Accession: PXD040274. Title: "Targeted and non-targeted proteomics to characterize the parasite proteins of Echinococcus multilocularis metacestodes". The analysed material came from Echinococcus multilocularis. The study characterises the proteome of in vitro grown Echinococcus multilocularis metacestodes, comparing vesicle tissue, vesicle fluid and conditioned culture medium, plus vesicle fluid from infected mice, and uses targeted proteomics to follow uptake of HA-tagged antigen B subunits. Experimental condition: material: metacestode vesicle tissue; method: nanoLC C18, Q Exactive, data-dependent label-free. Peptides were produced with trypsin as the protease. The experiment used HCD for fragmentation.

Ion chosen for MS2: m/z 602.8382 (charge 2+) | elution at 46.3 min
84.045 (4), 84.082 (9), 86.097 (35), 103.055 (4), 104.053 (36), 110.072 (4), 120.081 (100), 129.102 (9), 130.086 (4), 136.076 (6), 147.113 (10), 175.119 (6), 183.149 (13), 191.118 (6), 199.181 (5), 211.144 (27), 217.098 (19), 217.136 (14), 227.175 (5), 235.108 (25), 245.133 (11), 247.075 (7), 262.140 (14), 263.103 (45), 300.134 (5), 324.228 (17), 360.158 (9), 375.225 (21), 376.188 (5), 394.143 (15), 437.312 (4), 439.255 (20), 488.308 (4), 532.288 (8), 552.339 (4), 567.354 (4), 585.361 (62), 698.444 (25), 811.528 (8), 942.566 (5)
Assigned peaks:
84.08,immonium K-NH3
86.10,immonium L/I
104.05,immonium M
120.08,immonium F
129.10,y1-H2O
130.09,y1-NH3
147.11,y1
183.15,internal LP-CO
199.18,internal LL-CO
211.14,internal LP
217.14,internal ML-CO
227.18,internal LL
235.11,a2
245.13,internal ML
247.08,internal DM
262.14,y2
263.10,b2
324.23,internal LLP
360.16,internal DML
375.23,y3
394.14,b3
437.31,internal LLPL
439.26,internal PLLD
488.31,y4
567.35,y5-H2O
585.36,y5
698.44,y6
811.53,y7
942.57,y8
Assignment: FDMLLPLLDK 99%
Modifications: none
Theoretical neutral mass: 1203.6573 Da
Precursor mass error: +3.7 ppm
Intensity explained: 89%
Cleavages seen: 8 of 9
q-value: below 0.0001
Protein: Integrin linked protein kinase (EmuJ_000954100, A0A068YEV4)
Protein positions: 466-475
Species: Echinococcus multilocularis
Neutral mass: 1203.662 Da
Residues the ladder does not order: F1-D2